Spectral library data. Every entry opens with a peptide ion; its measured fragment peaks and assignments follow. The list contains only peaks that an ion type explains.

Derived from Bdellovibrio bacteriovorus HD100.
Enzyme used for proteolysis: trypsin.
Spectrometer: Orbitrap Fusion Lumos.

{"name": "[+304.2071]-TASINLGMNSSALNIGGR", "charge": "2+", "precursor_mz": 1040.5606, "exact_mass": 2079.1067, "peak_list": [[289.161,36,"y3"],[305.214,29,"intact tag"],[402.244,21,"y4"],[406.261,100,"b1"],[477.298,64,"b2"],[499.257,18,"y5-NH3"],[516.288,25,"y5"],[564.330,99,"b3"],[649.418,25,"a4"],[677.414,54,"b4"],[787.438,22,"y8"],[791.456,82,"b5"],[874.471,21,"y9"],[904.540,53,"b6"],[961.562,25,"b7"],[988.514,26,"y10"],[1176.573,74,"y12"],[1177.578,91,"y12 isotope"],[1289.658,37,"y13"],[1290.662,54,"y13 isotope"],[1403.700,56,"y14"],[1603.815,21,"y16"],[1674.861,22,"y17"]]}
Probability correct: 0.99

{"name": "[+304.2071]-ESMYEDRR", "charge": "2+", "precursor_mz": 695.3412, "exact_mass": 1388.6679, "peak_list": [[175.119,87,"y1"],[305.214,9,"intact tag"],[313.209,13,"y2-H2O"],[314.193,9,"y2-NH3"],[331.220,61,"y2"],[434.255,15,"b1"],[446.248,8,"y3"],[608.285,30,"b7++"],[652.327,15,"b3"],[686.332,100,"parent-H2O++"],[815.392,13,"b4"],[938.408,8,"y7-H2O"],[944.438,20,"b5"],[956.429,9,"y7"],[1059.460,58,"b6"],[1187.559,10,"a7"],[1215.553,38,"b7"]]}
Probability correct: 0.99

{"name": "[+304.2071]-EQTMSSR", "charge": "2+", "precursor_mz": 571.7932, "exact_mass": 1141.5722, "peak_list": [[245.124,23,"y2-NH3"],[262.151,19,"y2"],[332.155,34,"y3-NH3"],[349.183,18,"y3"],[406.261,8,"a1"],[434.257,57,"b1"],[463.194,9,"y4-NH3"],[480.223,23,"y4"],[562.315,53,"b2"],[562.786,41,"parent-H2O++"],[563.280,9,"parent-NH3++"],[581.270,18,"y5"],[635.368,12,"a3"],[645.352,25,"b3-H2O"],[663.362,98,"b3"],[692.302,17,"y6-NH3"],[709.328,100,"y6"],[766.410,18,"a4"],[794.404,52,"b4"],[853.442,9,"a5"],[881.434,36,"b5"]]}
Probability correct: 0.99

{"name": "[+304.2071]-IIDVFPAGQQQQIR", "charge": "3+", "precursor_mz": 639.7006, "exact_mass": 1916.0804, "peak_list": [[120.080,37,"immonium F"],[141.102,6,"PA-CO internal"],[169.097,6,"PA internal"],[175.118,5,"y1"],[226.118,4,"PAG internal"],[257.124,2,"QQ internal"],[288.202,3,"y2"],[305.214,3,"intact tag"],[354.176,4,"PAGQ internal"],[385.183,2,"QQQ internal"],[390.303,6,"a1"],[416.260,5,"y3"],[418.298,21,"b1"],[482.235,2,"PAGQQ internal"],[504.763,3,"y9-NH3++"],[513.277,22,"y9++"],[531.381,10,"b2"],[544.319,8,"y4"],[646.408,100,"b3"],[655.351,3,"y5-NH3"],[672.377,15,"y5"],[717.482,7,"a4"],[745.476,59,"b4"],[783.410,2,"y6-NH3"],[800.434,7,"y6"],[840.429,4,"y7-NH3"],[857.456,36,"y7"],[864.549,6,"a5"],[892.544,20,"b5"],[911.469,4,"y8-NH3"],[928.493,31,"y8"],[1008.521,6,"y9-NH3"],[1025.546,68,"y9"]]}
Probability correct: 0.99

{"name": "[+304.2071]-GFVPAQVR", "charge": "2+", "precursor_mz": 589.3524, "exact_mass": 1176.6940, "peak_list": [[175.119,44,"y1"],[297.155,34,"PAQ internal"],[305.214,11,"intact tag"],[362.236,10,"b1"],[396.223,20,"VPAQ internal"],[509.304,51,"b2"],[553.308,53,"y5-NH3"],[570.335,42,"y5"],[608.372,100,"b3"],[669.403,12,"y6"],[776.461,28,"b5"],[816.473,11,"y7"],[904.520,22,"b6"]]}
Probability correct: 0.99